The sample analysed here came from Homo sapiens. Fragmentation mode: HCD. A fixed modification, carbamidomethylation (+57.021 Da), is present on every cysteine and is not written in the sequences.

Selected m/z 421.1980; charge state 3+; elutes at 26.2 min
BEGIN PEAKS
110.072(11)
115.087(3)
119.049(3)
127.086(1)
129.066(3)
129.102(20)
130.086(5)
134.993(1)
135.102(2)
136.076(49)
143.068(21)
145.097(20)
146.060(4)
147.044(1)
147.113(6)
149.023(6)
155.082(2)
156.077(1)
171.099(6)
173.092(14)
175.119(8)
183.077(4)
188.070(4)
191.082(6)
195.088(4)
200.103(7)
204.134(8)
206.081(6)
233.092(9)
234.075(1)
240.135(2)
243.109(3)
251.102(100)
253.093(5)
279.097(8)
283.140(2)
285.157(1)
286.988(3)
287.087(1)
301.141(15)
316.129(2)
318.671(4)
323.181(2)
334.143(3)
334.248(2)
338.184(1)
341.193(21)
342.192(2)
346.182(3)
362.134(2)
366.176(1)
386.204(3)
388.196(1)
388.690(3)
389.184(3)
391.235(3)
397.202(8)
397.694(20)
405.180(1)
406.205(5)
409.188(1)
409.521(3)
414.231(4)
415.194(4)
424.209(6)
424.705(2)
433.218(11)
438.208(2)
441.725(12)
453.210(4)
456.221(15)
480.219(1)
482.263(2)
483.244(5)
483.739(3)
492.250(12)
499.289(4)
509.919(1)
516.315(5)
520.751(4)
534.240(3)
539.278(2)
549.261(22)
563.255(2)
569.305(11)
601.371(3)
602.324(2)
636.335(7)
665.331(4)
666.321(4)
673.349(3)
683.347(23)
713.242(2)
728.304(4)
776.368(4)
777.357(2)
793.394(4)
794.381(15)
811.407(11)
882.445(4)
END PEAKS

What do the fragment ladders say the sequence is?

A precursor at m/z 421.1980 with charge 3+ means a neutral mass of 1260.572 Da.

The y-ion series, read from the C-terminus, with a start of 19.018 (water plus a proton):
y1 147.113: +128.095 = K
y2 204.134: +57.021 = G
y3 341.193: +137.059 = H
y4 456.221: +115.028 = D
y5 569.305: +113.084 = L/I
y6 683.347: +114.042 = N
y7 811.407: +128.060 = Q
y8 882.445: +71.038 = A
Beyond the last y ion, up to the whole peptide (MH+): 379.13 = an unassigned stretch

These steps get as far as {379.13}AQNLDHGK, leaving the gaps open. Leu and Ile weigh the same, so both are written L.

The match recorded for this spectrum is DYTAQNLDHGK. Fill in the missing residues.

379.13 Da is DYT, whose residues add up to 379.138.
Total: 1260.573 Da calculated, 1260.572 Da from the precursor.

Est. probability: 99%
Assignments:
110.07,H immonium
129.10,y1-H2O
130.09,y1-NH3
136.08,Y immonium
145.10,int(TA-CO)
147.11,y1
155.08,int(TA-H2O)
171.10,y3++
173.09,int(TA)
195.09,int(HG)
200.10,int(AQ)
204.13,y2
243.11,int(QN)
251.10,a2
253.09,int(DH)
279.10,b2
285.16,y5++
323.18,y3-H2O
341.19,y3
362.13,b3-H2O
366.18,int(LDH)
397.20,y7-H2O++
397.69,y7-NH3++
406.21,y7++
415.19,precursor-H2O+++
438.21,y4-H2O
441.73,y8++
456.22,y4
480.22,int(NLDH)
483.24,y9-H2O++
483.74,y9-NH3++
492.25,y9++
569.31,y5
665.33,y6-H2O
666.32,y6-NH3
683.35,y6
793.39,y7-H2O
794.38,y7-NH3
811.41,y7
882.45,y8